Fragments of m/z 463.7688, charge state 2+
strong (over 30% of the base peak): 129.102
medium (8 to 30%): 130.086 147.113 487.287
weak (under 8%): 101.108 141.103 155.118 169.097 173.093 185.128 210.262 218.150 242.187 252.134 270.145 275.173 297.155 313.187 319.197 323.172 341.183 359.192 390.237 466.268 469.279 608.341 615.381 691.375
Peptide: (-17.03)-QSLKPATAK - 99%
Modifications: cyclisation to pyroglutamate on the N-terminus
Chemical formula: C41H71N11O13
Calculated monoisotopic mass: 925.5233 Da
Precursor mass error: -0.3 ppm
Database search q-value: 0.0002
Taxon: Cupriavidus necator
Neutral mass: 925.523 Da
Fragment matches:
- y1, 147.113
- y2, 218.150
- y3, 319.197
- y4, 390.237
- y5, 487.287
- y6, 615.381
- b6, 608.341
- y1-H2O, 129.102
- y1-NH3, 130.086
- y5-H2O, 469.279
- b7-H2O, 691.375
- internal PAT-H2O, 252.134
- internal PAT, 270.145
- internal PATA, 341.183
- K immonium, 101.108

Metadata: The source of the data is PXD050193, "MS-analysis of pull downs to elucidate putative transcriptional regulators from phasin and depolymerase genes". Biological source: Cupriavidus necator H16. Conditions of this sample: strain: Re2058/pCB113 (derived from H16); material: promoter pull-down eluate from crude protein extract; medium: mineral salts medium with canola oil and urea; treatment: promoter DNA pull-down. For digestion, trypsin was used. Run on Q Exactive HF. The software merged each recognised isotope cluster into one peak at charge 1.